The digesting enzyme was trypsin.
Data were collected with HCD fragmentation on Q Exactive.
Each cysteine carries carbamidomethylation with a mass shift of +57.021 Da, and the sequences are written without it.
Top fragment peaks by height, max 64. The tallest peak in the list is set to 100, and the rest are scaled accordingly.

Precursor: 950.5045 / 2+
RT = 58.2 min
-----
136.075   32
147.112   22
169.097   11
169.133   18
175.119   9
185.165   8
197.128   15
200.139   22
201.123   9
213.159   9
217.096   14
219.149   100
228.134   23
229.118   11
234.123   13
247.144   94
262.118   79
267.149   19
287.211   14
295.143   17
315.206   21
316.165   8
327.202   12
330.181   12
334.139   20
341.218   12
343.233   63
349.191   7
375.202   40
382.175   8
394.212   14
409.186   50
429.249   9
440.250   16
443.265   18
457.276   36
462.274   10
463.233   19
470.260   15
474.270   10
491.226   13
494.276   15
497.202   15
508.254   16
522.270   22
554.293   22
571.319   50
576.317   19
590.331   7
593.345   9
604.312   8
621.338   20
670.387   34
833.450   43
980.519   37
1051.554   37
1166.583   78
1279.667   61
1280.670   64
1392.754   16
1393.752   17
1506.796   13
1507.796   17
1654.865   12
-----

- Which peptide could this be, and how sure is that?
  VFFNLLDAFYVNNPVK
Confidence in the match: almost certain

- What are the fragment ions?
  {"136.075": "immonium Y", "147.112": "y(1)", "169.133": "int PV-28", "197.128": "int PV", "200.139": "int NL-28", "201.123": "int LD-28", "219.149": "a(2)", "228.134": "int NL", "229.118": "int LD", "234.123": "int FN-28", "247.144": "b(2)", "262.118": "int FN", "267.149": "int FF-28", "295.143": "int FF", "334.139": "int DAF", "341.218": "int NLL", "343.233": "y(3)", "375.202": "int FNL", "382.175": "int AFY", "394.212": "b(3)", "409.186": "int FFN", "440.250": "y(4)-17", "457.276": "y(4)", "491.226": "b(4)-17", "497.202": "int DAFY", "508.254": "b(4)", "522.270": "int FFNL", "554.293": "y(5)-17", "571.319": "y(5)", "593.345": "a(5)", "604.312": "b(5)-17", "621.338": "b(5)", "670.387": "y(6)", "833.450": "y(7)", "980.519": "y(8)", "1051.554": "y(9)", "1166.583": "y(10)", "1279.667": "y(11)", "1280.670": "y(11) 13C", "1392.754": "y(12)", "1393.752": "y(12) 13C", "1506.796": "y(13)", "1507.796": "y(13) 13C"}

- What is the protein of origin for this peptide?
  Peptidase M16 domain protein (Cthe_0985, A3DE38, Acetivibrio thermocellus), residues 156 to 171.

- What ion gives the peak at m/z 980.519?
  m/z 980.519 is labelled y(8), which refers to the last 8 residues (FYVNNPVK), charge 1+.

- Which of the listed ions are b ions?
  b2, b3, b4 and b5.

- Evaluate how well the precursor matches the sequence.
  Theoretical m/z = 950.5038, thus error = +0.7 ppm.